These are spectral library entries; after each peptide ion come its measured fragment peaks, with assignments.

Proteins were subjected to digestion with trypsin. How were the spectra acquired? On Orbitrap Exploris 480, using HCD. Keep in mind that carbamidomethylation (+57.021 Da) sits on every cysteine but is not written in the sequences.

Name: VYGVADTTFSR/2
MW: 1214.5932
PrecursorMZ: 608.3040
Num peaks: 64
120.081 4 F immonium
129.102 12 internal GV-CO
130.087 2
131.081 2
136.076 85 Y immonium
143.118 11 internal VA-CO
155.082 4
157.097 5 internal GV
158.092 2 y1-NH3
159.077 3
171.113 2 internal VA
175.120 7 y1
221.091 9 internal YG
226.119 6
228.136 2 internal GVA
228.962 5
228.991 8
235.114 3
235.144 67 a2
245.125 2 b2-H2O
262.151 2 y2
263.138 24 b2
263.171 2
292.167 3 a3
320.160 39 b3
329.219 4
337.224 3
369.711 12
391.234 5
392.194 3 y3-NH3
409.220 3 y3
426.271 15
474.266 2
485.272 3
510.268 5 y4
513.301 7
514.312 3
558.846 2
572.838 8
584.343 3
598.355 6
599.323 2
611.314 35 y5
640.374 6
641.362 14
654.376 13
708.333 2 y6-H2O
711.432 5
711.912 2
712.422 3
726.340 20 y6
738.413 13
766.929 2
779.368 4 y7-H2O
797.378 65 y7
839.499 4
896.445 14 y8
909.440 2
935.463 3 y9-H2O
936.455 3 b9-H2O
953.468 100 y9
955.490 2
1116.524 12 y10
1117.550 5
Posterior probability: 99%

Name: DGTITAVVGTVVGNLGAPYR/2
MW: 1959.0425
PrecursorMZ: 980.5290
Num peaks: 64
120.081 100
136.076 42 Y immonium
175.119 15 y1
228.966 13
233.130 16
233.165 52
235.107 10
245.076 21
256.093 15 b3-H2O
261.124 24
261.160 56
263.102 20
274.104 14 b3
277.119 18
283.144 18
311.139 16
329.148 16
363.203 10
374.208 10
375.207 11
376.185 11
379.204 10
390.204 11
392.145 76
426.162 14
435.237 15 y3
485.312 10
505.230 43
511.215 11
523.257 12
526.271 12
527.285 10
539.200 10
541.262 24 b6-H2O
559.272 16 b6
561.790 10
562.291 18
584.299 10
607.280 13
623.263 10
624.298 20
640.322 14 b7-H2O
646.314 23
647.315 37
658.345 19 b7
847.443 22 y8
865.478 10
946.511 26 y9
947.502 12
1045.587 14 y10
1118.567 13
1119.581 32
1120.585 60
1121.584 67
1146.630 16 y11
1203.650 77 y12
1268.655 14
1302.715 66 y13
1354.669 10
1355.698 14
1356.677 13
1401.780 25 y14
1472.803 14 y15
1573.857 22 y16
Posterior probability: 99%

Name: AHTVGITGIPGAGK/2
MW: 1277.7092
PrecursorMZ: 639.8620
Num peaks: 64
129.102 16 y1-H2O
130.086 6 y1-NH3
136.087 4
147.113 17 y1
155.082 4 internal PG
166.061 9
169.134 4
175.119 10
181.109 14 a2
183.150 4 internal IP-CO
192.077 16
197.129 7
201.123 4 internal TV
204.134 12 y2
209.103 75 b2
211.144 5 internal IP
226.119 6 internal PGA
239.113 6 internal HT
246.181 4
248.160 5
267.111 4
275.171 6 y3
283.139 7 internal PGAG
284.162 5
292.140 13 b3-H2O
298.176 13
301.150 6
310.151 23 b3
325.224 4
332.193 6 y4
343.234 64
391.209 6 b4-H2O
395.227 4
409.220 3 b4
411.234 10
412.255 7
428.249 5
429.245 100 y5
430.265 49
466.232 4
466.318 3
494.298 11
511.285 4
543.352 5
561.319 3 b6-H2O
579.328 5 b6
595.336 7 y13-H2O(2+)
599.354 5 y7
604.345 4 y13(2+)
619.280 5
622.401 13
630.855 16 parent-H2O(2+)
660.366 10
700.401 10 y8
719.383 6 b8-H2O
737.396 6 b8
804.471 3
805.374 5
832.470 7 b9-H2O
850.478 6 b9
870.505 16 y10
918.462 5
969.574 11 y11
1070.619 15 y12
Posterior probability: 99%

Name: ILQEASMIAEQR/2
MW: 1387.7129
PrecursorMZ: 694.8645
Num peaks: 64
129.102 5
129.175 4
131.118 6
136.076 8
147.113 4
175.119 17 y1
199.180 62 a2
213.087 4
218.150 17
225.124 4
227.175 27 b2
228.967 8
230.115 8 internal QE-CO
233.129 6
240.098 7 internal QE-H2O
241.083 6
242.150 21 internal LQ
247.144 4
258.109 25 internal QE
261.123 4
286.152 4 y2-NH3
303.177 27 y2
311.137 4 internal QEA-H2O
312.120 5
314.165 3
329.145 12 internal QEA
333.176 11
354.169 3
355.233 15 b3
362.171 4
371.197 9
381.142 8
398.169 5
399.152 8
425.205 3
432.222 10 y3
442.230 7 internal LQEA
448.205 8
477.198 3
484.275 4 b4
486.237 4
503.257 50 y4
512.180 6
530.195 3
563.773 7
564.268 4
572.773 47 y10-H2O(2+)
616.340 39 y5
676.327 3
747.384 37 y6
834.413 79 y7
851.434 4
887.440 5 y8-H2O
905.451 93 y8
905.681 4
964.518 5
1016.487 9 y9-H2O
1034.492 100 y9
1127.577 5
1144.544 7 y10-H2O
1145.529 24 y10-NH3
1162.551 68 y10
1275.646 10 y11
1276.632 4
Posterior probability: 99%